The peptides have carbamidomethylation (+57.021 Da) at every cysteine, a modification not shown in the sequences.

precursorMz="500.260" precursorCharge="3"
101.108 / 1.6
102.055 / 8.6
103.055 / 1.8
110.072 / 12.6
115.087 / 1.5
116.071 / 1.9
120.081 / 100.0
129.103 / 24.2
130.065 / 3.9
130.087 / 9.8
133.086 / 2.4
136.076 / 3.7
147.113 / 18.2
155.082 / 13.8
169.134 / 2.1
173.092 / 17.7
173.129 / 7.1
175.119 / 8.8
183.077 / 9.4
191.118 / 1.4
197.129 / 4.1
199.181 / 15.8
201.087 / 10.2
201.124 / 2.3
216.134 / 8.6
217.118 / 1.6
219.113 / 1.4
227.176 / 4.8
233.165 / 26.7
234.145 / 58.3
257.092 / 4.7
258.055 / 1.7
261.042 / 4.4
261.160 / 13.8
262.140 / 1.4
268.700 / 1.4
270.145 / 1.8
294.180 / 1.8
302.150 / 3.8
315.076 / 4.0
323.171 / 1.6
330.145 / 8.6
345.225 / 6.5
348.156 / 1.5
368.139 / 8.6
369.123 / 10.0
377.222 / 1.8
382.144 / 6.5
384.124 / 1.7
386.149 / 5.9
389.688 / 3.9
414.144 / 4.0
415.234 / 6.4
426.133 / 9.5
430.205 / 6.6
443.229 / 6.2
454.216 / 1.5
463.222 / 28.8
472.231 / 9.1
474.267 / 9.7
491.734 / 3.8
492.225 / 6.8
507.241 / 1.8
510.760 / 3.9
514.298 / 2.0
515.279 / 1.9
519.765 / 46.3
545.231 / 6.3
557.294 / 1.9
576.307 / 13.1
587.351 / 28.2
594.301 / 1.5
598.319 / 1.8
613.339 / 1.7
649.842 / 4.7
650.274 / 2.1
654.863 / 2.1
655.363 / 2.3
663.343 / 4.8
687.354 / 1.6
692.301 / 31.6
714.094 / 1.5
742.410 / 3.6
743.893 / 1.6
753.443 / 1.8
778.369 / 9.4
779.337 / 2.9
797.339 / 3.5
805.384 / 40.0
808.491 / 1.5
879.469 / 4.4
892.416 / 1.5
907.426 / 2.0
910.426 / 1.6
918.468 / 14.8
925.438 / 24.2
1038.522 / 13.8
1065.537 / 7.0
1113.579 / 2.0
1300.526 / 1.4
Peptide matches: {"EAFLLFDRTGDSK": "99%"}
Elemental formula: C67H103N17O22; Calculated mass: 1497.7464 Da; Explained intensity: 59%; Bonds covered: 9 of 12; Protein: Myosin light chain 1/3, skeletal muscle isoform (MYL1, P05976); Organism: Homo sapiens; Observed mass: 1497.758 Da; Order not shown by the fragments: E1-A2, T9-D11
Labelled peaks:
imm. F 120.081
y(2)+ 234.145
y(9)++ 519.765
y(8)++ 463.222
int FL-CO 233.165
y(1)-H2O+ 129.103
y(8)+ 925.438
y(1)+ 147.113
a(2)+ 173.092
int LL-CO 199.181
y(9)+ 1038.522
int FL 261.160
y(10)++ 576.307
b(2)+ 201.087
y(1)-NH3+ 130.087
y(7)+ 778.369
b(2)-H2O+ 183.077
a(1)+ 102.055
b(3)-H2O+ 330.145
y(2)-H2O+ 216.134
int DRTG 430.205
b(4)-H2O+ 443.229
int LL 227.176
y(6)+ 663.343
y(11)++ 649.842
y(7)++ 389.688
y(9)-H2O++ 510.760
y(8)-H2O+ 907.426
y(5)+ 507.241
imm. K 101.108
y(6)-H2O++ 323.171
y(2)-NH3+ 217.118
y(8)-H2O++ 454.216
b(3)+ 348.156
int AF-CO 191.118
int AF 219.113

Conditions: The sample is from Homo sapiens. Cleavage enzyme: trypsin. The fragmentation method was HCD.